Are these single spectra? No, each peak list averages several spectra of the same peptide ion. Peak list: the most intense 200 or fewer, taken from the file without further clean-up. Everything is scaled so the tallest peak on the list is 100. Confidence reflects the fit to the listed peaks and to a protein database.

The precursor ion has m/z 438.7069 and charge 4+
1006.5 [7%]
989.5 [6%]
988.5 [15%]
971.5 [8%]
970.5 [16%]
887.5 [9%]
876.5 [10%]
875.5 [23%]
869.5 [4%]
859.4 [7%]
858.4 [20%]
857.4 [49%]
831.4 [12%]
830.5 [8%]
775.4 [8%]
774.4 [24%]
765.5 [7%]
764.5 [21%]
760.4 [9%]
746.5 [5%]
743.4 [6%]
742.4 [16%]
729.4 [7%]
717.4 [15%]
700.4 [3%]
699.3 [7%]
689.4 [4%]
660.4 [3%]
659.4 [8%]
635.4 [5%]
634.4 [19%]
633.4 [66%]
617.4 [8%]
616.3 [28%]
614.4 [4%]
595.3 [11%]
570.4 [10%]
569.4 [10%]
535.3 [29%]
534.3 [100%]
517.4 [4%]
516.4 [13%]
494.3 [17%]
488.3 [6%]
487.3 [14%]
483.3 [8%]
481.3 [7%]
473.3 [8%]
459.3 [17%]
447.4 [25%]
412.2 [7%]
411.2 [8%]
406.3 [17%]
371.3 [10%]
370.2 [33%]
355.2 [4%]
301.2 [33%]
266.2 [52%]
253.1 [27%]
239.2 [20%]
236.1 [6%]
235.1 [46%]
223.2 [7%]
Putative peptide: IDFTHDTGTMVSYHK
Match probability: 0.99
Formula: C77H114N20O25S | Monoisotopic mass: 1750.7985 Da | Share of listed intensity explained: 46% | Bonds covered: 8 of 14 | Residues the ladder does not order: I1-H5, Y13-K15
Identified fragments: 447.4 -> y3 | 534.3 -> y4 | 633.4 -> y5 | 764.5 -> y6 | 614.4 -> b5 | 729.4 -> b6 | 830.5 -> b7 | 887.5 -> b8 | 988.5 -> b9 | 266.2 -> y2-H2O | 516.4 -> y4-H2O | 616.3 -> y5-NH3 | 746.5 -> y6-H2O | 459.3 -> b4-H2O | 869.5 -> b8-H2O | 970.5 -> b9-H2O | 535.3 -> y4 M+1 | 617.4 -> y5-NH3 M+1 | 634.4 -> y5 M+1 | 765.5 -> y6 M+1 | 971.5 -> b9-H2O M+1 | 989.5 -> b9 M+1

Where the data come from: The sample originates from Zea mays. Fragmentation mode: HCD. The fragment scans are low resolution (about ±0.5 m/z).